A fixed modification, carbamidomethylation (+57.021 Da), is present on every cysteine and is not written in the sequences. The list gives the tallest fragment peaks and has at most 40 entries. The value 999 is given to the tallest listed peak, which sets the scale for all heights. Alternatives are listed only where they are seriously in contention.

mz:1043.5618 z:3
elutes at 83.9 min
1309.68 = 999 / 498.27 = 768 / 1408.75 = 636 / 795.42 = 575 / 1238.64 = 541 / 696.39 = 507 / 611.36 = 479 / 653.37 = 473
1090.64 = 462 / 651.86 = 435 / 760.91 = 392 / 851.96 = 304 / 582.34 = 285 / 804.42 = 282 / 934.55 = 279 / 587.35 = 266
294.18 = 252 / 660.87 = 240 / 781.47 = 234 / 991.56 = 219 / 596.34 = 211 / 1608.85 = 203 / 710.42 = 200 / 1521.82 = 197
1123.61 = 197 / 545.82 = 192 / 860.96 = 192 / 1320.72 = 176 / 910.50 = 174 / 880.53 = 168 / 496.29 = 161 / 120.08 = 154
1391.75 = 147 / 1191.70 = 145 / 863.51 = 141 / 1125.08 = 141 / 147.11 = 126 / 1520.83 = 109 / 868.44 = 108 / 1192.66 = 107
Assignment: RTGPAVAPLAGVTEAESLVADNEVAVIGFFK
Reliability: firm, 99%
Alternative assignments: n/a
Modifications: none
Chemical formula: C141H226N36O44
Mass error: +2.6 ppm
Explained intensity: 97%
Bonds covered: 22 of 30
Observed mass: 3127.664 Da
Order taken from the database: R1-V6, P8-L9, N22-E23, G28-F29
Peak labels:
mz,ion
120.08,F immonium
147.11,y1+
294.18,y2+
496.29,b11++
498.27,y4+
545.82,b12++
582.34,b6+
587.35,b13-H2O++
596.34,b13++
611.36,y5+
651.86,b14-H2O++
653.37,b7+
660.87,b14++
696.39,b15++
710.42,y6+
760.91,b16++
781.47,y7+
795.42,b17-H2O++
804.42,b17++
851.96,b18-H2O++
860.96,b18++
863.51,b9+
880.53,y8+
910.50,b19++
934.55,b10+
991.56,b11+
1090.64,b12+
1123.61,y10+
1125.08,b23++
1191.70,b13+
1238.64,y11+
1309.68,y12+
1320.72,b14+
1391.75,b15+
1408.75,y13+
1521.82,y14+
1608.85,y15+

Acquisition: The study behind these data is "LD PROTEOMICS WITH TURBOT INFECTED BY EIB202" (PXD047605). The sample was taken from Scophthalmus maximus. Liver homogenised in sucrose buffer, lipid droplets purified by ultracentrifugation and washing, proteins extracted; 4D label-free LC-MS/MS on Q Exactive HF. The protein sample was treated with trypsin for digestion. Fragmentation was carried out by HCD, with Q Exactive HF as the instrument.